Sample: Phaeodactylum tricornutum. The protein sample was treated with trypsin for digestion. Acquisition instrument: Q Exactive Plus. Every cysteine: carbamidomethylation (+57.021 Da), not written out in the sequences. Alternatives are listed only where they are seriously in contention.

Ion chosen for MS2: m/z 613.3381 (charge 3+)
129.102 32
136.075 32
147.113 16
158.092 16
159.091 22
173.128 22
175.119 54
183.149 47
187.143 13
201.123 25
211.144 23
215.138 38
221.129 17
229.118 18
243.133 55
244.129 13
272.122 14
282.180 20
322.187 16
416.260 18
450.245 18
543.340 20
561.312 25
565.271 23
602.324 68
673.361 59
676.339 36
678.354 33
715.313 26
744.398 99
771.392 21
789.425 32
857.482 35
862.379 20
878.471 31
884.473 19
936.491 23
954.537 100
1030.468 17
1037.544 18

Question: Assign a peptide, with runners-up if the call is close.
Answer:
#1 LEVSLDNLPLAAGEIQR (confidence 0.99)

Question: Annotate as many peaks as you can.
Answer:
954.537: y9
744.398: y7
602.324: y5
673.361: y6
243.133: b2
175.119: y1
183.149: LP-CO internal
215.138: a2
857.482: y8
201.123: SL internal
211.144: LP internal
173.128: SL-CO internal
771.392: b7
282.180: PLA internal
884.473: b8
416.260: y3
229.118: EV internal
158.092: y1-NH3
Looks chimeric with: WRDQEFVSIIDQFR (3+), giving y2 322.187, y3 450.245, y4 565.271, y5 678.354, b5 715.313, b6 862.379, y7 878.471